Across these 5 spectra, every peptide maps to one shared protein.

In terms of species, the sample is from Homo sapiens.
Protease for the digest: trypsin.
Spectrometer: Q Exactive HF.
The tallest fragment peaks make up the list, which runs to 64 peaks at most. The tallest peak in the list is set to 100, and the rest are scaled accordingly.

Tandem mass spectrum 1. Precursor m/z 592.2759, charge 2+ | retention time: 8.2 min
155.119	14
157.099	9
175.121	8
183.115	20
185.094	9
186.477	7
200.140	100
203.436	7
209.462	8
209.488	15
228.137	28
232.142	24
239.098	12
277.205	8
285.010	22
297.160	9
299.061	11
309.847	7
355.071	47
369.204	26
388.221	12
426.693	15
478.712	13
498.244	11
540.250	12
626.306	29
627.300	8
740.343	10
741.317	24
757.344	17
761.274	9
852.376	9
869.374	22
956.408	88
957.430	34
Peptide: NLSQDQEHGR (prob. 99%)
Annotated peaks: y1 = 175.121, y2 = 232.142, y3 = 369.204, y4 = 498.244, y5 = 626.306, y6 = 741.317, y7 = 869.374, y8 = 956.408, y8 2+ = 478.712, b2 = 228.137, y7-NH3 = 852.376, y7-NH3 2+ = 426.693, b3-H2O = 297.160, b5-H2O = 540.250, a2 = 200.140

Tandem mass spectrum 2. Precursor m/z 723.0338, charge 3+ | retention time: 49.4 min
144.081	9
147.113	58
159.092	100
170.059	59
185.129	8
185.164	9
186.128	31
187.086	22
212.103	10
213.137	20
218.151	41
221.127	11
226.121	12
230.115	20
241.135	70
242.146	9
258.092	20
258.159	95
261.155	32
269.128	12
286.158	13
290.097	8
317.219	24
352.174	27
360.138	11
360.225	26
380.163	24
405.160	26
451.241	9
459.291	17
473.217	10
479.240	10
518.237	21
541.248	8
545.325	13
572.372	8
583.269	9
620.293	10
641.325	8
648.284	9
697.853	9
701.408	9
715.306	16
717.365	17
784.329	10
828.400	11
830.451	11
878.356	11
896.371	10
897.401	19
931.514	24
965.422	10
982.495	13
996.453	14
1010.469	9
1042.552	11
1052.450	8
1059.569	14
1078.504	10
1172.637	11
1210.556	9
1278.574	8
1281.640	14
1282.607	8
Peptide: TQGGSQSSYVLQTEELVVNK (prob. 99%)
Annotated peaks: y1 = 147.113, y2 = 261.155, y3 = 360.225, y4 = 459.291, y5 = 572.372, y6 = 701.408, y7 = 830.451, y8 = 931.514, y9 = 1059.569, y10 = 1172.637, b2 = 230.115, b9 = 896.371, y9-NH3 = 1042.552, b2-H2O = 212.103, b3-H2O = 269.128, b8-H2O = 715.306, b9-H2O = 878.356, precursor-NH3 3+ = 717.365, internal TEE = 360.138

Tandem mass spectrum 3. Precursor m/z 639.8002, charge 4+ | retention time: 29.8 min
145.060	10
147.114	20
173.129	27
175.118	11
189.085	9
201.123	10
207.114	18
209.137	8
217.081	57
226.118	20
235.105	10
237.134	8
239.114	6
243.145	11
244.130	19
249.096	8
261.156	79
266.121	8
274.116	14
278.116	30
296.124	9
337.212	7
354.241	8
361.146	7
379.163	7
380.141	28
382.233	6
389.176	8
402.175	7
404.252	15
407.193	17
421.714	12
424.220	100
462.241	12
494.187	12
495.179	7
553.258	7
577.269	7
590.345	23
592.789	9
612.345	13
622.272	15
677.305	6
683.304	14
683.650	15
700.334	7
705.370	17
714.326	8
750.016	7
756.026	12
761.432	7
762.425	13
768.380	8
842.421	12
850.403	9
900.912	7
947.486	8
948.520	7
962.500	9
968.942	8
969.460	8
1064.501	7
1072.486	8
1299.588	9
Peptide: GSFSIQHTYHVDINDHDWTRK (prob. 90%)
Annotated peaks: y1 = 147.114, y4 = 590.345, y5 = 705.370, y6 = 842.421, y6 2+ = 421.714, y9 2+ = 592.789, y10 = 1299.588, y12 2+ = 768.380, y15 2+ = 968.942, b2 = 145.060, b4 = 379.163, b3-H2O = 274.116, b4-H2O = 361.146

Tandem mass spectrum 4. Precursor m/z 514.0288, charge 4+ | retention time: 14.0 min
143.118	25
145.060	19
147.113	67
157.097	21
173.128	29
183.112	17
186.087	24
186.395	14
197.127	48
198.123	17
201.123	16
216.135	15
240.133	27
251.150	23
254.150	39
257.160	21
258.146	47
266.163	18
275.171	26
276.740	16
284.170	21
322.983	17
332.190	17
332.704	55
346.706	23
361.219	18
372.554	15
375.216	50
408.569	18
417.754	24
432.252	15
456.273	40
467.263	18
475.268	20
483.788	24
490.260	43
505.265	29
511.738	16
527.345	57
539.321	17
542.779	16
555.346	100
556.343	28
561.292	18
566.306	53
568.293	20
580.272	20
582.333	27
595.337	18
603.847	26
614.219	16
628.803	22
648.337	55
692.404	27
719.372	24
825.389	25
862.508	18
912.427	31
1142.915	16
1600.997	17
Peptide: RLWVHGLSKEQASASGAQK (prob. 99%)
Annotated peaks: y1 = 147.113, y2 = 275.171, y5 = 490.260, y6 = 561.292, y7 = 648.337, y8 = 719.372, b3 = 456.273, b4 = 555.346, b5 = 692.404, b5 2+ = 346.706, b6 2+ = 375.216, b7 = 862.508, b8 2+ = 475.268, b9 2+ = 539.321, b10 2+ = 603.847, y2-H2O = 257.160, y2-NH3 = 258.146, b10-NH3 2+ = 595.337, a4 = 527.345

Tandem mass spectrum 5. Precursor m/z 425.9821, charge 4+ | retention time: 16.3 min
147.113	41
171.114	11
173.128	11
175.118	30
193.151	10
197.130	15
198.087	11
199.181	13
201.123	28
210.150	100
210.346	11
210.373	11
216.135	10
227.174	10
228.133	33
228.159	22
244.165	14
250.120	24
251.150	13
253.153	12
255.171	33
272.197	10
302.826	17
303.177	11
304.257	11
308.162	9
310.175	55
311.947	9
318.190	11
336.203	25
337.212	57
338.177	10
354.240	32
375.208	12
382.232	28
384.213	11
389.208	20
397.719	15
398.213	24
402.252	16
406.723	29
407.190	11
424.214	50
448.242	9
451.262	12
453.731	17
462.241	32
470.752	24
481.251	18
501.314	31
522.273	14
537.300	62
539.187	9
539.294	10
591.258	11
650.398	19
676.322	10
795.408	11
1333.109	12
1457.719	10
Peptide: SKQHLGGSQQLLNYK (prob. 99%)
Annotated peaks: y1 = 147.113, y2 = 310.175, y3 = 424.214, y4 = 537.300, y5 = 650.398, b2 = 216.135, b4 = 481.251, b8 = 795.408, b8 2+ = 398.213, b9 2+ = 462.241, y3-NH3 = 407.190, b8-H2O 2+ = 389.208, b9-NH3 2+ = 453.731, internal LGG = 228.133

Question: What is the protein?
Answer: Semenogelin-2 (SEMG2, Q02383).

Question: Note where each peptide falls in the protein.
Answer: GSFSIQHTYHVDINDHDWTRK (61-81), SKQHLGGSQQLLNYK (96-110), RLWVHGLSKEQASASGAQK (165-183), TQGGSQSSYVLQTEELVVNK (186-205), NLSQDQEHGR (272-281).

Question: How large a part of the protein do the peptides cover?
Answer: 85 of the 582 residues, or 15%.